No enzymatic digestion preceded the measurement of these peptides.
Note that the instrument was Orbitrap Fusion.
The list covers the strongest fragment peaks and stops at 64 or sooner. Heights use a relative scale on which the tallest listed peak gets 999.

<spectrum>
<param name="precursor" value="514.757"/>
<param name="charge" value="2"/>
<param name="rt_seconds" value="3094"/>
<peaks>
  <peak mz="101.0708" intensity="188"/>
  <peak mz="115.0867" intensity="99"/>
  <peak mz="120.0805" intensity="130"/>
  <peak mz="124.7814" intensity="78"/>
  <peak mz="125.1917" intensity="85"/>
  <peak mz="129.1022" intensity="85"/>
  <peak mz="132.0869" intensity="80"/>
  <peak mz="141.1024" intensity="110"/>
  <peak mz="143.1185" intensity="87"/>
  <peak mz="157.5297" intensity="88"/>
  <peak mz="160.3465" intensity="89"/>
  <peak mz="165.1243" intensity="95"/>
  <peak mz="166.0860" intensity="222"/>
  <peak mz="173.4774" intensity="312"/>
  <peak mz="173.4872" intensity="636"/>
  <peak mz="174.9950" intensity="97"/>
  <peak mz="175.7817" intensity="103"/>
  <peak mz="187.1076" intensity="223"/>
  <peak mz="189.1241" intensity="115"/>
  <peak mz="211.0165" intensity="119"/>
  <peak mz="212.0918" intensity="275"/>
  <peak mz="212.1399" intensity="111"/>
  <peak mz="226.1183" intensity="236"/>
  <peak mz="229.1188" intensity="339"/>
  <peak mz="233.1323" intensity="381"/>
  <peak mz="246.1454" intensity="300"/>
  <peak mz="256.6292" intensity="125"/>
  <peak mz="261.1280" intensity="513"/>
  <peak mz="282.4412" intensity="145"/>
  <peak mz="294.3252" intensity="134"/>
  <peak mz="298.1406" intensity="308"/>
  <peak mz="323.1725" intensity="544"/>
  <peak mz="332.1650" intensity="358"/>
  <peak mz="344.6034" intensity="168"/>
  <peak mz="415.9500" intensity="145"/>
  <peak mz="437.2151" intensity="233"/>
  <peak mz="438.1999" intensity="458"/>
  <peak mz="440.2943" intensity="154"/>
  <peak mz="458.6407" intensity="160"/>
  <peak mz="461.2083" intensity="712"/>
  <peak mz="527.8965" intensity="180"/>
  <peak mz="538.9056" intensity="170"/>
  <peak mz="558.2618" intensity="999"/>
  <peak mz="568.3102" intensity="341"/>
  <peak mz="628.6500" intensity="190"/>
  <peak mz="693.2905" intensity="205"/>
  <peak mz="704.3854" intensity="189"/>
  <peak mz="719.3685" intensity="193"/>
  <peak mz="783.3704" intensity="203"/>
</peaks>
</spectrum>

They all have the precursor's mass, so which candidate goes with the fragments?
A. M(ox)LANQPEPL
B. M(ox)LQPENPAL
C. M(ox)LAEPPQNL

Choice C (M(ox)LAEPPQNL). b and y ion matches: 2 for A, 1 for B and 7 for C.

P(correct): 0.99
Peak annotations: 246.15 is y2; 568.31 is y5; 261.13 is b2; 332.17 is b3; 461.21 is b4; 558.26 is b5; 783.37 is b7; 229.12 is y2-NH3; 719.37 is b7-CH4SO; 233.13 is a2; 298.14 is internal AEP; 323.17 is internal PPQ; 437.22 is internal PPQN; 101.07 is immonium Q